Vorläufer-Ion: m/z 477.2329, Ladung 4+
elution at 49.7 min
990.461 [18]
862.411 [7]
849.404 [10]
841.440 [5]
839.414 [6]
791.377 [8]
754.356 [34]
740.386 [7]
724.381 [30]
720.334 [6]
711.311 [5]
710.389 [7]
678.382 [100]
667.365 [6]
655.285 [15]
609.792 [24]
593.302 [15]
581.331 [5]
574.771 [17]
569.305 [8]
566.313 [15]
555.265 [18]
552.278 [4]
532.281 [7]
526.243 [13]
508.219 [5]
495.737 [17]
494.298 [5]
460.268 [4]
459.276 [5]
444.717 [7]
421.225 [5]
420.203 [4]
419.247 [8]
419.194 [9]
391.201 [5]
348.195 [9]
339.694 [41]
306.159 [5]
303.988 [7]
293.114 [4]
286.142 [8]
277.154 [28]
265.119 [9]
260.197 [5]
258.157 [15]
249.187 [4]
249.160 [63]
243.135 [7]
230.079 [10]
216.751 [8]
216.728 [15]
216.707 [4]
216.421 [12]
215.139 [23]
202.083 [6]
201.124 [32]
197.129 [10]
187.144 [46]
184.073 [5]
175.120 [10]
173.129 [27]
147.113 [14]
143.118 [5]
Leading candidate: ELPRDFPYEEDSRPR, firm
PTMs: none; Backbone bonds with an ion: 7 of 14; Protein's organism: Bos taurus; Observed mass: 1904.902 Da
Labelled peaks:
| m/z | ion |
|---|---|
| 175.12 | y1 |
| 215.14 | a2 |
| 243.14 | b2 |
| 258.16 | y4²⁺ |
| 306.16 | b5²⁺ |
| 444.72 | y7²⁺ |
| 526.24 | y8²⁺ |
| 555.27 | y13³⁺ |
| 574.77 | y9²⁺ |
| 593.30 | b5-H2O |
| 740.39 | b6-H2O |

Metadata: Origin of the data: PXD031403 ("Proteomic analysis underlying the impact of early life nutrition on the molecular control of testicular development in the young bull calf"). The sample was taken from Bos taurus. Conditions of this sample: material: testes parenchyma. Enzyme: trypsin. For these measurements the instrument was Q Exactive and fragmentation was done by HCD.